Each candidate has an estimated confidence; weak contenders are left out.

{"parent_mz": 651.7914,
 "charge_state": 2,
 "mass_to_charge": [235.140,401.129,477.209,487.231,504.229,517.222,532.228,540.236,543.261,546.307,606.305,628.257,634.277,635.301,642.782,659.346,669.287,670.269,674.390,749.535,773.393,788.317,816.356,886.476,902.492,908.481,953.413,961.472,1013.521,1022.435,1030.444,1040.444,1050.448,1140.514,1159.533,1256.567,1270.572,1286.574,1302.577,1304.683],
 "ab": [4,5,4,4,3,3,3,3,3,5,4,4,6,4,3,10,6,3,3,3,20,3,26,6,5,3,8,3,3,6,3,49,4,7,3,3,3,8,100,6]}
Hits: {"YVSHFETEGPH": "99%"}
PTMs: none | Elemental formula: C59H79N15O19 | Calculated mass: 1301.5677 Da | Error: +0.4 ppm | Share of listed intensity explained: 61% | Backbone bonds with an ion: 6 of 10 | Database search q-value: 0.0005 | Neutral mass: 1301.568 Da | Specificity: one end was not made by the enzyme
Peaks accounted for: 235.140 is a2, 477.209 is y8++, 487.231 is b4, 540.236 is y5, 642.782 is p-H2O++, 669.287 is y6, 816.356 is y7, 953.413 is y8, 1022.435 is y9-H2O, 1040.444 is y9, 1050.448 is b9, 1302.577 is p

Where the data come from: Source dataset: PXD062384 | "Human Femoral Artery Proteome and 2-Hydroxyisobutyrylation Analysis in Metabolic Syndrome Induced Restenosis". The sample comes from Homo sapiens. Digestion protease: trypsin. Mass spectrometer: timsTOF Pro. Fragment peaks have been charge-reduced to 1+ wherever their charge could be determined.